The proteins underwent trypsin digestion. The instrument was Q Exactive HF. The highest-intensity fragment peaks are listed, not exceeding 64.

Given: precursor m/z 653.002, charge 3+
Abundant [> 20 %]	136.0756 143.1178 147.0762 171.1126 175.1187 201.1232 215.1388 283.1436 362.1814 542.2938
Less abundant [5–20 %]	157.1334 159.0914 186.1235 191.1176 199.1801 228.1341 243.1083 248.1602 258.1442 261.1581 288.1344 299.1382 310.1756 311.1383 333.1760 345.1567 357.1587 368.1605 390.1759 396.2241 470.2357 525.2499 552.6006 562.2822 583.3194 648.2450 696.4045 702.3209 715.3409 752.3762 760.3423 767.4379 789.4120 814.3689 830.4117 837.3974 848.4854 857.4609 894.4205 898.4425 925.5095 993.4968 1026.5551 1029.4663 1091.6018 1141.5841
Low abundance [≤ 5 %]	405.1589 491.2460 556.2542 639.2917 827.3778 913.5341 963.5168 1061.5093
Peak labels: 143.1178 a2; 171.1126 b2; 258.1442 y2-H2O; 333.1760 y3; 405.1589 PFC[Carbamidomethyl] internal; 470.2357 y4; 583.3194 y5; 648.2450 PFC[Carbamidomethyl]QD internal; 696.4045 y6; 715.3409 y13++; 767.4379 y7; 837.3974 y15++; 925.5095 y9; 1026.5551 y10; 1141.5841 y11
Putative peptide: GILPFC[Carbamidomethyl]QDTGTAIIHGEK (99%)
Formula: C86H137N23O27S; Theoretical neutral mass: 1955.9775 Da; Explained intensity: 22%; Backbone bonds with an ion: 11 of 17; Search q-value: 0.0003; Measured neutral mass: 1955.984 Da; Residues whose order the peaks leave open: G1-I2, P4-F5, C6-Q7, G10-T11, G16-K18